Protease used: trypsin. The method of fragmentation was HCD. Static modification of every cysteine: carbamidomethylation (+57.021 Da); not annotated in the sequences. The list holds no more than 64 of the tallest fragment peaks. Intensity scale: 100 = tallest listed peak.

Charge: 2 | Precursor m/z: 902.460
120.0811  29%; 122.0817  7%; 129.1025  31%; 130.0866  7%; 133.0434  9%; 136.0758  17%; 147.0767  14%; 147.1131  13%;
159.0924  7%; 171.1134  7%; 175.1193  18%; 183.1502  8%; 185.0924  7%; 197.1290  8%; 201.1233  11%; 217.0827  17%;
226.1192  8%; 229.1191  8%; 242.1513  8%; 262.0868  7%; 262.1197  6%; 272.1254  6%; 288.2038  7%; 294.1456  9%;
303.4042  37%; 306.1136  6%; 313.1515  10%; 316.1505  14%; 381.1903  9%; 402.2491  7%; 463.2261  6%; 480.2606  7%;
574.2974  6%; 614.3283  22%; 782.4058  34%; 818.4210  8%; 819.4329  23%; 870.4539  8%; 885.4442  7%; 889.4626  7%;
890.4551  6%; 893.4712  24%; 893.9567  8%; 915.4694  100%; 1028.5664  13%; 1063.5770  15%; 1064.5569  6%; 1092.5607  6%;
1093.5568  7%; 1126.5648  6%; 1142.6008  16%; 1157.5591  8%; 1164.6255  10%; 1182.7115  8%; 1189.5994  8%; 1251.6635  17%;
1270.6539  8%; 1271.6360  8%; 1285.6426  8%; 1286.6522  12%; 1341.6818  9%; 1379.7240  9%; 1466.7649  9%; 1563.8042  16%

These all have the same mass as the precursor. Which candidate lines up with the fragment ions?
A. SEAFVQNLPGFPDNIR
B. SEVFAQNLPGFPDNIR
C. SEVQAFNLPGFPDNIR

Option: B; peptide: SEVFAQNLPGFPDNIR.

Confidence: 0.99
Fragment matches:
- immonium F, 120.0811
- y1, 175.1193
- b2, 217.0827
- y2, 288.2038
- b3, 316.1505
- y3, 402.2491
- b4, 463.2261
- y5, 614.3283
- y7, 818.4210
- precursor-17^2, 893.9567
- y8, 915.4694
- y9, 1028.5664
- y10, 1142.6008
- y11, 1270.6539
- y12, 1341.6818